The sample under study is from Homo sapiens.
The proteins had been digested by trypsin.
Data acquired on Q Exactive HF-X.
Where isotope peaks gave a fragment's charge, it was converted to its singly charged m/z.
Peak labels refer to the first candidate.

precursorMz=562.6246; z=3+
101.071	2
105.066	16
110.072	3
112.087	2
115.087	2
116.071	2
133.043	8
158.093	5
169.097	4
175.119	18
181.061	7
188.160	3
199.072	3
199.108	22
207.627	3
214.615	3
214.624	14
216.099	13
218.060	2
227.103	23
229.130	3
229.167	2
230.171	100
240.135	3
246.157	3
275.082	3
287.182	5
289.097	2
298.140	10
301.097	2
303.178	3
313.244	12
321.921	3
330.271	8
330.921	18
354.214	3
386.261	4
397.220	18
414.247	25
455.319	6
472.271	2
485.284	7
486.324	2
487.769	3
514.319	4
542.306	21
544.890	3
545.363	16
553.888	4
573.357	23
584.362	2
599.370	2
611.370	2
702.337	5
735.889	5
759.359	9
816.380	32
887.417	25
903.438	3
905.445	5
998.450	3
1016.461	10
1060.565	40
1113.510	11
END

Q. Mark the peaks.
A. y1 +R (175.119) | y2 +A (246.157) | y4 +PA (414.247) | y4^2+ (207.627) | y5 +A (485.284) | y6 +G (542.306) | y7 +C[Carbamidomethyl] (702.337) | y8 +G (759.359) | y9 +G (816.380) | y10 +A (887.417) | y11 +E (1016.461) | y12 +P (1113.510) | y13^2+ +K[TMT6plex] (735.889) | b2 +SQ (216.099) | b3 +K[TMT6plex] (573.357) | b3^2+ (287.182) | y1-NH3 (158.093) | y2-NH3 (229.130) | y4-NH3 (397.220) | y11-H2O (998.450) | b2-NH3 (199.072) | a3 (545.363) | internal AP (169.097) | internal PE-CO (199.108) | internal GC[Carbamidomethyl] (218.060) | internal PE (227.103) | internal APA (240.135) | internal GGC[Carbamidomethyl] (275.082) | internal C[Carbamidomethyl]GA (289.097) | internal PEA (298.140) | internal K[TMT6plex]P (455.319) | internal QK[TMT6plex] (486.324) | internal K[TMT6plex]PE (584.362) | imm(Q) (101.071) | imm(R-NH3) (112.087) | imm(C(cam)) (133.043) | cleaved tag (230.171)

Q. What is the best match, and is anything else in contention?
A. {"SQK[TMT6plex]PEAGGC[Carbamidomethyl]GAPAAR": "very strong, 99%"}

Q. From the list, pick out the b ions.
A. b2 and b3.

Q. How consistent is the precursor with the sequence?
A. We calculate m/z 562.6245, so the error is +0.1 ppm.